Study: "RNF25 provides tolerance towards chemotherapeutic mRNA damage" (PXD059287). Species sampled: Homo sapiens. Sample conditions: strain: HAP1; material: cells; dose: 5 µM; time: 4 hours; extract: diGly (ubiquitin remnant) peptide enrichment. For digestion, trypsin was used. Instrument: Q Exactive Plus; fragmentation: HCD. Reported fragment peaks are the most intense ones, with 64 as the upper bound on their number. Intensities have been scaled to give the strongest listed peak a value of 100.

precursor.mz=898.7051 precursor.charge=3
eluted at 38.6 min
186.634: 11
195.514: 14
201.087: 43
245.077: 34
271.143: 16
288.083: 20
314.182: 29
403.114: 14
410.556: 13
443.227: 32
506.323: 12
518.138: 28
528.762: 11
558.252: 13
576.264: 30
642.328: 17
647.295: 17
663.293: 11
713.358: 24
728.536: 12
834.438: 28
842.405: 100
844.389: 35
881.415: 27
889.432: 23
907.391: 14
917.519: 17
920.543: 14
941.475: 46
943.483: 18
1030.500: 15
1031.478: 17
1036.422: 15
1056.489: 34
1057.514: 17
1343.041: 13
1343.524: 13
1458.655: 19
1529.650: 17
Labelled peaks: 576.26 -> y4 | 647.30 -> y5 | 907.39 -> y7 | 1036.42 -> y8 | 642.33 -> b5 | 713.36 -> b6 | 842.41 -> b7 | 941.48 -> b8 | 1056.49 -> b9 | 1529.65 -> b14 | 245.08 -> y2-H2O | 558.25 -> y4-H2O | 663.29 -> b12-H2O 2+ | 201.09 -> internal AE | 288.08 -> internal DGD | 314.18 -> internal AK[GG] | 403.11 -> internal DGDD | 443.23 -> internal EAK[GG]
Peptide candidates: {"LERENAEVDGDDDAEEMEAK[GG]AED": "very likely"}
Modifications: a diglycine remnant of ubiquitin on K20
Elemental formula: C105H164N30O51S
Calculated monoisotopic mass: 2693.0882 Da
Bonds covered: 10 of 22
From protein: Eukaryotic translation initiation factor 2 subunit 1 (EIF2S1, P05198)
Protein positions: 293-315
Residues the ladder does not order: L1-N5, G10-A14, M17-E18, K20-D23